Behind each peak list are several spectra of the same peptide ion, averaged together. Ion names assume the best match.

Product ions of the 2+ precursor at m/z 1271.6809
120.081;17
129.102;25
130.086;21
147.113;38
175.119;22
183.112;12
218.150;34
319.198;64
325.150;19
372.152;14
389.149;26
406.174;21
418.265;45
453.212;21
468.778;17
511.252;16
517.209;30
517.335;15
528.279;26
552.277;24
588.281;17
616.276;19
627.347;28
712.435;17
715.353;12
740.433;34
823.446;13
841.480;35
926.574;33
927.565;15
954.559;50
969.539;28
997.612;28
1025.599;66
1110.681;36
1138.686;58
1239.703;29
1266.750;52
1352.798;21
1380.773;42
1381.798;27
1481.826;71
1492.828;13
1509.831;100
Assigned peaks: 147.113 -> y1 | 218.150 -> y2 | 319.198 -> y3 | 418.265 -> y4 | 517.335 -> y5 | 528.279 -> b4 | 627.347 -> b5 | 740.433 -> b6 | 841.480 -> b7 | 954.559 -> b8 | 1025.599 -> b9 | 1138.686 -> b10 | 1266.750 -> b11 | 1509.831 -> b13 | 129.102 -> y1-H2O | 130.086 -> y1-NH3 | 969.539 -> y10-CH4SO | 511.252 -> b4-NH3 | 712.435 -> a6 | 926.574 -> a8 | 997.612 -> a9 | 1110.681 -> a10 | 1481.826 -> a13 | 372.152 -> QNE internal | 389.149 -> PSGM[+15.9949] internal | 517.209 -> PSGM[+15.9949]Q internal | 616.276 -> PSGM[+15.9949]QV internal | 927.565 -> a8 iso1
Peptide candidates:
* RIEEVLTLALQNEPSGM[+15.9949]QVVTAK (confident)
Mods: oxidation on M17 | Matched intensity: 76% | Protein: Lon protease (lon, P0A9M0) | Species: Escherichia coli | Residues whose order the peaks leave open: R1-E4, N12-E13, P14-Q18

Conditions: Species sampled: Escherichia coli. Fragmented using HCD.